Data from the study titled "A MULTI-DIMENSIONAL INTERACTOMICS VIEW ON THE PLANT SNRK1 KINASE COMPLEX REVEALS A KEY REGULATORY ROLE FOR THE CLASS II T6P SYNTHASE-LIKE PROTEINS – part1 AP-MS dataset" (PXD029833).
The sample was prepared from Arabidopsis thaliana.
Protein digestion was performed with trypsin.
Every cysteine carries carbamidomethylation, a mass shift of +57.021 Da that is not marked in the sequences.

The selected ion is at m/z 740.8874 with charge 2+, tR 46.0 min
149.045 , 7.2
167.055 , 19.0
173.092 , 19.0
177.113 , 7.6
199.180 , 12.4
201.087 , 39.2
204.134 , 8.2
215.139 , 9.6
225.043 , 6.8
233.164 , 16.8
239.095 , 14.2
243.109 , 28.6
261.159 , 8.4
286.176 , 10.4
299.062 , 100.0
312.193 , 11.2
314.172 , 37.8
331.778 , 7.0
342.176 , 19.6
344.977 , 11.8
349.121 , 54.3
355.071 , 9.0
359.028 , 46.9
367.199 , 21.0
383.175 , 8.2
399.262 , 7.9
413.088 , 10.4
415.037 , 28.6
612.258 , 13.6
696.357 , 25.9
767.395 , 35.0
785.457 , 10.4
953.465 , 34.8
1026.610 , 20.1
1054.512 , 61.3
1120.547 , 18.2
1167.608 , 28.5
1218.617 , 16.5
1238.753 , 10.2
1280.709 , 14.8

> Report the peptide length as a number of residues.
Residue count: 13.

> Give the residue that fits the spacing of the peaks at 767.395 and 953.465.
The separation is 186.070, consistent with tryptophan (W) at residue mass 186.079.

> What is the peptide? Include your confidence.
#1 AEIITWASLEYGK - very high, 99%

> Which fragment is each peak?
204.134 → y2
367.199 → y3
696.357 → y6
767.395 → y7
953.465 → y8
1054.512 → y9
1167.608 → y10
201.087 → b2
314.172 → b3
173.092 → a2
286.176 → a3